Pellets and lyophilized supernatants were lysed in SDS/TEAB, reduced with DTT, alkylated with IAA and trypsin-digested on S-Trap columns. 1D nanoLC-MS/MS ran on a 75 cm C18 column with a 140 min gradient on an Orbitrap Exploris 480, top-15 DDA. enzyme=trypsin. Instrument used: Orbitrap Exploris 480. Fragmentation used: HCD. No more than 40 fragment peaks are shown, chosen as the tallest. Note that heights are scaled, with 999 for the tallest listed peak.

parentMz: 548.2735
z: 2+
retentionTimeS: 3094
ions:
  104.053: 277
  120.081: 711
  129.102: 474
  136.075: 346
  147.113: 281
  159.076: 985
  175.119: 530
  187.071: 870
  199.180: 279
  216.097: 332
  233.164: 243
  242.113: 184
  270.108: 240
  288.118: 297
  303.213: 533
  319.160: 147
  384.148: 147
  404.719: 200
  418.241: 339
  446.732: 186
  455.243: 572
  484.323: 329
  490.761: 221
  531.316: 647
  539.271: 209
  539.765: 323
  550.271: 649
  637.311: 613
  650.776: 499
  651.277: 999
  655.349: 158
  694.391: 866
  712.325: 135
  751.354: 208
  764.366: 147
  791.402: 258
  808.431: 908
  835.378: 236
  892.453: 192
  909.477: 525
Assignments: 147.11 [y1] | 303.21 [y2] | 418.24 [y3] | 694.39 [y5] | 808.43 [y6] | 404.72 [y6++] | 909.48 [y7] | 455.24 [y7++] | 490.76 [y8++] | 187.07 [b2] | 288.12 [b3] | 129.10 [y1-H2O] | 791.40 [y6-NH3] | 892.45 [y7-NH3] | 446.73 [y7-NH3++] | 270.11 [b3-H2O] | 384.15 [b4-H2O] | 159.08 [a2] | 539.27 [prec-H2O++] | 539.77 [prec-NH3++] | 216.10 [int. TN] | 136.08 [imm Y]
Proposed peptide: DATNYIDRK
Confidence: almost certain
Modifications: none
Elemental formula: C46H74N14O17
Precursor mass error: -2.9 ppm
Matched intensity: 57%
Backbone bonds with an ion: 7 of 8
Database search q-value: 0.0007
Measured neutral mass: 1094.532 Da